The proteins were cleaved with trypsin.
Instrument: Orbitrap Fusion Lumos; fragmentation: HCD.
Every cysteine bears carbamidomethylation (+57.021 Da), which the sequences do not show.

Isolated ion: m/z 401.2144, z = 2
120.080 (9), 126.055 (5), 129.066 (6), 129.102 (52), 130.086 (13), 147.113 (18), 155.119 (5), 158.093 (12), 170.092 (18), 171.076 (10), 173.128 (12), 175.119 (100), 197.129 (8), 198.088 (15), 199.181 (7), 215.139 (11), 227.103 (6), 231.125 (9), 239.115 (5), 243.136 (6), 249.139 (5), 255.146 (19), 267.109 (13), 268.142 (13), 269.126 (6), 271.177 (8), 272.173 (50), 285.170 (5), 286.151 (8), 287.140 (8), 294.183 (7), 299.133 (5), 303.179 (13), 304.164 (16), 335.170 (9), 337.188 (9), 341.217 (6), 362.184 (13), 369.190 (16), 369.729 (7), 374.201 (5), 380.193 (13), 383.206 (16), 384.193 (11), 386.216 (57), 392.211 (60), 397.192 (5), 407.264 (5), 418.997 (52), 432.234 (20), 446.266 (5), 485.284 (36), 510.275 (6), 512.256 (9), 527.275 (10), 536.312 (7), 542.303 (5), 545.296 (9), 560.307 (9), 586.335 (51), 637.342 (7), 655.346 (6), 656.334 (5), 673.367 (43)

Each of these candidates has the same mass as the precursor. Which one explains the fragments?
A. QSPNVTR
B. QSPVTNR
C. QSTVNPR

C, QSTVNPR. b and y ions with a match: 4 for A, 4 for B and 7 for C.

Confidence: 0.99
Identified fragments: 175.12 y1+ +R; 272.17 y2+ +P; 386.22 y3+ +N; 485.28 y4+ +V; 586.34 y5+ +T; 673.37 y6+ +S; 337.19 y6++; 158.09 y1-NH3+; 255.15 y2-NH3+; 369.19 y3-NH3+; 655.35 y6-H2O+; 656.33 y6-NH3+; 198.09 b2-H2O+; 299.13 b3-H2O+; 512.26 b5-H2O+; 392.21 parent-H2O++